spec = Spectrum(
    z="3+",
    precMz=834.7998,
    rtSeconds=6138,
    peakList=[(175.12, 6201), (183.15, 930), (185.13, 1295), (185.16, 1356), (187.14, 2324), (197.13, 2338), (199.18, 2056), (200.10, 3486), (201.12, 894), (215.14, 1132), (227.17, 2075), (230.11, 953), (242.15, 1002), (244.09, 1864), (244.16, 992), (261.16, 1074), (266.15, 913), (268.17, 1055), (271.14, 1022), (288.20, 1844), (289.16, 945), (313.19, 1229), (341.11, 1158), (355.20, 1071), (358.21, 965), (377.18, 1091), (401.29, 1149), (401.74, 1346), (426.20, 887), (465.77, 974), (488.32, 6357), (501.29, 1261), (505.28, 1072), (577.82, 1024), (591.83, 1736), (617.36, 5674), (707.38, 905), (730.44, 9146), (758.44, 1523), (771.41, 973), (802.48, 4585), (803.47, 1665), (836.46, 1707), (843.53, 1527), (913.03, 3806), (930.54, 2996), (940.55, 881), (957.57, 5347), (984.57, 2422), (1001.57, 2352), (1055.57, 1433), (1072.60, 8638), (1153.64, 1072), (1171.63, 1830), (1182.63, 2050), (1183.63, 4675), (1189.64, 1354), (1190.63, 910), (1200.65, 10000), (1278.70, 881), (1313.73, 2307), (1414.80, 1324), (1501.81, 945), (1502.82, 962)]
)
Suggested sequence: KTQFLLAQASTIQDNLLESLLR
Certainty: 99%
Modified residues: none
Calculated monoisotopic mass: 2501.3853 Da
Source protein: Lipid-A-disaccharide synthase (lpxB, A0A0K2GG48)
Taxon: Nitrospira moscoviensis
Precursor neutral mass: 2501.378 Da
Annotated peaks:
175.12: y1
185.13: internal LA
187.14: internal TI-CO
197.13: internal TI-H2O
199.18: internal LL-CO
200.10: internal AQ
201.12: internal SL
215.14: internal TI
227.17: internal LL
230.11: internal TQ
242.15: internal IQ
244.09: internal QD
261.16: internal FL
271.14: internal AQA
288.20: y2
313.19: internal LAQ
358.21: b3
377.18: internal TQF
401.29: y3
401.74: b7++
465.77: b8++
488.32: y4
501.29: b9++
505.28: b4
591.83: y10-H2O++
617.36: y5
730.44: y6
802.48: b7
843.53: y7
930.54: b8
940.55: y8-NH3
957.57: y8
1001.57: b9
1055.57: y9-NH3
1072.60: y9
1171.63: b11-H2O
1182.63: y10-H2O
1183.63: y10-NH3
1189.64: b11
1200.65: y10
1313.73: y11
1414.80: y12
1501.81: y13
1502.82: y13 iso1

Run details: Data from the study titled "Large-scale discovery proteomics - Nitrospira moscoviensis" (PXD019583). The origin of the sample is Nitrospira moscoviensis. Experimental condition: run type: fraction series; strain: M-1; genome: NZ_CP011801.1; material: cells; medium: NOB mineral salts medium with nitrite; setting: membrane bioreactor, steady state; extract: soluble protein fraction, high pH reversed-phase fractionated; fraction: high pH fraction 8. The protease used was trypsin. Source instrument: Q Exactive.